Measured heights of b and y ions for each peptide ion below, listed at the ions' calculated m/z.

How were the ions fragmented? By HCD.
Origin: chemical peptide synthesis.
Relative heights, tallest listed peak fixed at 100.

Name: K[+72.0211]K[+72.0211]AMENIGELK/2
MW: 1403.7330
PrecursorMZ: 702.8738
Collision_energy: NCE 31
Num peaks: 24
147.113 21 y1
260.197 21 y2
337.198 1 y6^2
389.239 3 y3
401.239 46 b2
423.705 1 b6^2
446.261 25 y4
472.277 28 b3
508.758 1 b8^2
559.345 9 y5
573.279 1 b9^2
602.816 3 y10^2
603.317 9 b4
673.388 14 y6
732.360 8 b5
802.430 14 y7
846.403 12 b6
933.471 28 y8
959.487 8 b7
1004.508 100 y9
1016.508 1 b8
1145.551 5 b9
1204.624 15 y10
1258.635 1 b10

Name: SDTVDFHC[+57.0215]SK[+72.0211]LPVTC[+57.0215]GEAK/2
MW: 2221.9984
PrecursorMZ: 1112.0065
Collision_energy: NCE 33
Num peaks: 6
147.113 58 y1
203.066 20 b2
218.150 100 y2
304.114 42 b3
404.214 45 y4
802.337 58 b7

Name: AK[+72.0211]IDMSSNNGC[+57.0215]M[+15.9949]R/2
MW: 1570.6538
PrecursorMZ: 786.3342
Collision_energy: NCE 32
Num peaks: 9
175.119 11 y1
272.160 100 b2
322.154 2 y2
385.245 16 b3
500.271 7 b4
539.206 1 y4
631.312 4 b5
919.419 1 b8
1250.514 1 b11

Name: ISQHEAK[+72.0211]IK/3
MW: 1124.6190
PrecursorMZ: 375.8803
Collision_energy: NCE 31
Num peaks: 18
147.113 26 y1
201.123 6 b2
233.624 1 b4^2
260.197 6 y2
333.664 1 b6^2
399.229 57 y6^2
433.722 1 b7^2
460.313 5 y3
463.259 4 y7^2
466.241 1 b4
506.775 100 y8^2
531.350 15 y4
660.393 20 y5
666.321 1 b6
797.452 28 y6
866.437 5 b7
925.510 1 y7
979.521 1 b8

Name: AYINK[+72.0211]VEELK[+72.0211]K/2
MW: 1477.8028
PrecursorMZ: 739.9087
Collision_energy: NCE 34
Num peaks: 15
147.113 30 y1
235.108 100 b2
347.229 60 y2
348.192 14 b3
460.313 35 y3
462.235 8 b4
566.316 7 y8^2
589.356 32 y4
662.351 13 b5
718.398 65 y5
761.419 3 b6
817.467 82 y6
1017.583 39 y7
1131.626 73 y8
1244.710 29 y9

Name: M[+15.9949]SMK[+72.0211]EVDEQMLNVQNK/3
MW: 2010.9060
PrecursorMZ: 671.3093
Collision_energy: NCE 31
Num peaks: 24
147.113 43 y1
235.075 3 b2
261.156 100 y2
348.141 10 b5^2
358.208 14 y6^2
366.115 16 b3
389.214 30 y3
423.729 13 y7^2
455.188 13 b7^2
488.283 13 y4
519.710 13 b8^2
566.231 29 b4
602.326 46 y5
695.274 55 b5
715.410 35 y6
762.823 5 b12^2
794.342 11 b6
823.906 2 y13^2
846.450 34 y7
876.386 33 b14^2
909.369 31 b7
974.509 4 y8
1038.412 4 b8
1166.470 7 b9

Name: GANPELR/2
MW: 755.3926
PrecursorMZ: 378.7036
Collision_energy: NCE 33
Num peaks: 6
129.066 5 b2
175.119 64 y1
257.653 12 y4^2
288.203 56 y2
417.246 8 y3
514.298 100 y4

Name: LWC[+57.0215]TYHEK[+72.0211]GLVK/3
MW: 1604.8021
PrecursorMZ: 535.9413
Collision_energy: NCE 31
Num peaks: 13
147.113 100 y1
246.181 21 y2
300.171 28 b2
359.265 2 y3
416.287 8 y4
441.756 15 y7^2
573.811 34 y9^2
616.403 22 y5
653.827 6 y10^2
745.445 17 y6
882.504 16 y7
1045.568 13 y8
1146.615 12 y9

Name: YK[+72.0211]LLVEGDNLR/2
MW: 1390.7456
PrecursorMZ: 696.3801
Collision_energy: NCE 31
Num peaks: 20
175.119 43 y1
345.215 1 b5^2
364.187 100 b2
401.706 2 y7^2
402.246 17 y3
458.248 4 y8^2
477.271 50 b3
495.761 2 b8^2
574.294 28 y5
590.355 9 b4
614.848 2 y10^2
689.423 1 b5
703.337 43 y6
802.405 69 y7
818.466 1 b6
875.487 1 b7
915.489 63 y8
1028.573 76 y9
1217.641 1 b10
1228.690 2 y10

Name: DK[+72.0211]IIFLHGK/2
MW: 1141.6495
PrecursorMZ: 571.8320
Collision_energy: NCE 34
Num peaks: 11
147.113 21 y1
204.134 18 y2
316.150 100 b2
341.193 53 y3
429.234 23 b3
454.277 17 y4
542.318 8 b4
601.346 33 y5
689.387 2 b5
714.430 59 y6
827.514 53 y7

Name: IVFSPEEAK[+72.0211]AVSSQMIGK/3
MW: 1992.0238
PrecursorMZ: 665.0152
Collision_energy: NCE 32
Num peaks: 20
147.113 100 y1
159.113 8 y3^2
204.134 28 y2
213.160 40 b2
317.218 23 y3
332.178 1 y6^2
360.228 4 b3
447.260 13 b4
448.259 13 y4
544.313 2 b5
576.317 9 y5
622.332 2 b11^2
663.349 14 y6
750.381 28 y7
773.893 26 y14^2
817.409 6 y15^2
849.450 32 y8
873.435 10 b8
920.487 28 y9
1120.603 2 y10

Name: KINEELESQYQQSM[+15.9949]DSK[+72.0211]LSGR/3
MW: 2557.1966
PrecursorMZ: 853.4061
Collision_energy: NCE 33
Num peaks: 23
175.119 41 y1
232.140 47 y2
242.186 9 b2
319.172 100 y3
356.229 10 b3
428.724 11 b7^2
432.257 70 y4
485.272 13 b4
491.237 13 y8^2
614.314 23 b5
632.373 26 y5
719.405 80 y6
727.398 54 b6
834.432 83 y7
856.441 59 b7
943.473 25 b8
981.467 37 y8
1068.499 70 y9
1071.532 70 b9
1196.558 56 y10
1234.595 39 b10
1324.616 17 y11
1362.654 20 b11

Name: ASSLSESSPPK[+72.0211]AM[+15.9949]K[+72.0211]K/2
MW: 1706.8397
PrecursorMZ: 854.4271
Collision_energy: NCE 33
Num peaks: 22
147.113 3 y1
159.076 5 b2
246.108 10 b3
347.229 8 y2
359.193 5 b4
446.225 5 b5
480.265 11 y7^2
494.264 12 y3
565.301 15 y4
575.267 1 b6
662.299 1 b7
675.334 1 y11^2
749.331 1 b8
765.417 3 y5
846.384 1 b9
862.470 17 y6
959.523 100 y7
1046.555 20 y8
1133.587 22 y9
1143.553 1 b11
1262.630 9 y10
1349.662 16 y11